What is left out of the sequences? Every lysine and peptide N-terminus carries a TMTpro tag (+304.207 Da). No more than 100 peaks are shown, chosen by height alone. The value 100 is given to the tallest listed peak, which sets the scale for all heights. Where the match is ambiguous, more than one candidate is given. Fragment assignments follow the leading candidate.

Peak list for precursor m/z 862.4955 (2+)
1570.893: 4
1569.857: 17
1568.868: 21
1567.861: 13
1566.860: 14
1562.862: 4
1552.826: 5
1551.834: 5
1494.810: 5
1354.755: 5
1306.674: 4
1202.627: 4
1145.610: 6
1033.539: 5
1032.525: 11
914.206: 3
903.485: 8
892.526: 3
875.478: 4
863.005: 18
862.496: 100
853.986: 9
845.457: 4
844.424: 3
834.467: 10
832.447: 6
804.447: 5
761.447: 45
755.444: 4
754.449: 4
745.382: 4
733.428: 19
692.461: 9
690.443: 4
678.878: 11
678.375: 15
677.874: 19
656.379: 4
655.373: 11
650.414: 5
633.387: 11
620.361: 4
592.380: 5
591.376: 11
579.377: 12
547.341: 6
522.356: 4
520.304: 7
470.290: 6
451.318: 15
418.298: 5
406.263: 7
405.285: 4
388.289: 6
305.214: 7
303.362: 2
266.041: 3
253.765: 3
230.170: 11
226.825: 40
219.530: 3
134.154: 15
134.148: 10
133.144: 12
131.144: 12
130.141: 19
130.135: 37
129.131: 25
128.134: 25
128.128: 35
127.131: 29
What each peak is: tag reporter 127.131; tag reporter 128.128; tag reporter 128.134; tag reporter 129.131; tag reporter 130.135; tag reporter 130.141; tag reporter 131.144; tag reporter 133.144; tag reporter 134.148; tag reporter 134.154; intact tag 305.214; b1 418.298; y1 451.318; y2 522.356; b2 547.341; y3 579.377; y4 692.461; a5 804.447; b5 832.447; prec-NH3++ 853.986; prec++ 862.496; b6 903.485; b7 1032.525; b8 1145.610; b9 1202.627; y10 1306.674
Sequence: LEGNNAELGAK
Posterior probability: 99%
Runners-up: none found
Modifications: only the fixed ones; Formula: C62[13C]14H128N16[15N]4O24; Mass error: +0.2 ppm; Intensity explained: 51%; Backbone bonds with an ion: 8 of 10; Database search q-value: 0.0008; Residues whose order the peaks leave open: G3-N5

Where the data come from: Digestion enzyme: trypsin. Note that the instrument was Orbitrap Fusion Lumos.